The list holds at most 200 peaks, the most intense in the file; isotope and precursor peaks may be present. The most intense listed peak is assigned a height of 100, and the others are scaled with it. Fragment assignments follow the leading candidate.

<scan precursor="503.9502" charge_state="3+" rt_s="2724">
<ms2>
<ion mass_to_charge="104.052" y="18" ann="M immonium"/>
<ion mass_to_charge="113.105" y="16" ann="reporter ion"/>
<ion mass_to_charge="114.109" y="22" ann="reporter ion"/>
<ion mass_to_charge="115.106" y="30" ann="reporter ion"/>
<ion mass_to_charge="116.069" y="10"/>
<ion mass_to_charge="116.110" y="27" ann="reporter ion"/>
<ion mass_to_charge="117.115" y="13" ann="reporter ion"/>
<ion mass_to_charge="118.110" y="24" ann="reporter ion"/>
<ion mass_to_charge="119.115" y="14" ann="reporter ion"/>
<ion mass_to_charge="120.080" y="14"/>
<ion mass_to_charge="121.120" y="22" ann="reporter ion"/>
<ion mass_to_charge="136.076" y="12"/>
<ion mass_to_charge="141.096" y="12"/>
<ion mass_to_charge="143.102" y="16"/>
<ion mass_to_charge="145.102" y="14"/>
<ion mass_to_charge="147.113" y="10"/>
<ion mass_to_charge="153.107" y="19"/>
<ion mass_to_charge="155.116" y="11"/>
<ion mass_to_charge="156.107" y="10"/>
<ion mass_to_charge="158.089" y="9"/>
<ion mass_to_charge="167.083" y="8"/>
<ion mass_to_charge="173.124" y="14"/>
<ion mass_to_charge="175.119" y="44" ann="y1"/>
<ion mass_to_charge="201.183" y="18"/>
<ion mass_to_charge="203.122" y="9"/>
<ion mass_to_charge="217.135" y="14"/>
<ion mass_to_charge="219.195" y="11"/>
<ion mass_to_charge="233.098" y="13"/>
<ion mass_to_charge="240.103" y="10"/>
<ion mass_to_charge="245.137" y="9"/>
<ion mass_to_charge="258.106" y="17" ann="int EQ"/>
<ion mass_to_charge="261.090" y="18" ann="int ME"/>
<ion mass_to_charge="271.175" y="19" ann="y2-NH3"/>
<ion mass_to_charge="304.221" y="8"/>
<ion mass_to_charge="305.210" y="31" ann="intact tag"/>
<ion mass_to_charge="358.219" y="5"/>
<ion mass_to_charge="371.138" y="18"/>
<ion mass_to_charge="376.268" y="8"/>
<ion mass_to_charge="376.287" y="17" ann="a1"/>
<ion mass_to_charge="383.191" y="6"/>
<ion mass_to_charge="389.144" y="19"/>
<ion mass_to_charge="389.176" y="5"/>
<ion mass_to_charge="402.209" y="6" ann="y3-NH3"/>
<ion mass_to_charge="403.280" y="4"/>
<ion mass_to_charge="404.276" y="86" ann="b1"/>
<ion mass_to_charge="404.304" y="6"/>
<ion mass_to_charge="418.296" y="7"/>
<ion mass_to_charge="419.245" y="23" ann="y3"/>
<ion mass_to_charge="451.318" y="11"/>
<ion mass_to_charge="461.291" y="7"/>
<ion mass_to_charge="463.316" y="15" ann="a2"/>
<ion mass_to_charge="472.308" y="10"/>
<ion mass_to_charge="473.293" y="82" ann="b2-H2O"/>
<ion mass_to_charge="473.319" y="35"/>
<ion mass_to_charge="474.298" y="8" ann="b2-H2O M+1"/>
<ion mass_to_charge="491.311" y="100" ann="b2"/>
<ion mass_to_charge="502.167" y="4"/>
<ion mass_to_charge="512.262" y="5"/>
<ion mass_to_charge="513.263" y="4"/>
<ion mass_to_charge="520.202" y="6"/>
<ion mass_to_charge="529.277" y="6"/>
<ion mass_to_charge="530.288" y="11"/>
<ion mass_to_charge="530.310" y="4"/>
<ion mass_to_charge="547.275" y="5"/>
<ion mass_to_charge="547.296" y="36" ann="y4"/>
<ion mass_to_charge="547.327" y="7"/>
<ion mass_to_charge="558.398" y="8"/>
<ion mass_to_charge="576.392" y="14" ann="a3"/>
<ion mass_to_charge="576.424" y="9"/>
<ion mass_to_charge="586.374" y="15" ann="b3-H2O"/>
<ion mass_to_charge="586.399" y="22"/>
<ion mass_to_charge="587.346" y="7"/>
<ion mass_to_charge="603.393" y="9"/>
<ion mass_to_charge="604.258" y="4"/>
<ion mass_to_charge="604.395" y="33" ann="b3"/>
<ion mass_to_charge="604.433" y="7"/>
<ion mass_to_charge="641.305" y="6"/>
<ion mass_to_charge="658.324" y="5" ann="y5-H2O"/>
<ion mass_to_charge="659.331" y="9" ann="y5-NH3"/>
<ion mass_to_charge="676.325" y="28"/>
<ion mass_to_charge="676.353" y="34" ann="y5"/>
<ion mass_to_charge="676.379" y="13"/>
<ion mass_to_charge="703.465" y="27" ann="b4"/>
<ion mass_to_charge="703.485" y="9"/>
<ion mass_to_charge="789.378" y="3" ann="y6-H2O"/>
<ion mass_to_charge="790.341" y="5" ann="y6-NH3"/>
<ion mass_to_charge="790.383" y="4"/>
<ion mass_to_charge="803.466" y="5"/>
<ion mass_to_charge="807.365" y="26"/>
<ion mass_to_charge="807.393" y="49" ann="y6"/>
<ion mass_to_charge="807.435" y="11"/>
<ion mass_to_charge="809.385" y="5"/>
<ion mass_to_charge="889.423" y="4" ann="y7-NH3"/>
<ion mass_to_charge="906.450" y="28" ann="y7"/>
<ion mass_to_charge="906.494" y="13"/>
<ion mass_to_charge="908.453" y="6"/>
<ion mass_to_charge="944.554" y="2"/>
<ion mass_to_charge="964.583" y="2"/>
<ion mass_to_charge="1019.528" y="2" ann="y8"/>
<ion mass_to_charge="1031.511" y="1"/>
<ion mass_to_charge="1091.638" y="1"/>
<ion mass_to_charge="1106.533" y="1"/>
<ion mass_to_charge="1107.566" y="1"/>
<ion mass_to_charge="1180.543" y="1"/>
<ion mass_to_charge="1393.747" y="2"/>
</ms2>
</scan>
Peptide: [iTRAQ8plex]-VSIVMEQMLR
How sure: almost certain
Other contenders: none
Mods: an iTRAQ 8-plex tag on the N-terminus; Molecular formula: C58[13C]7H116N17[15N]O18S2; Monoisotopic mass: 1508.8362 Da; Precursor error: -4.9 ppm; Matched intensity: 59%; Bonds covered: 8 of 9; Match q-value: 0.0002

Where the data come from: The sample comes from Arachis hypogaea. Sample conditions: run type: fraction series; material: shell; extract: high-pH reversed-phase peptide fraction; itraq channels: mixed treatment conditions. The sample was digested using trypsin. Mass spectrometer: TripleTOF 5600.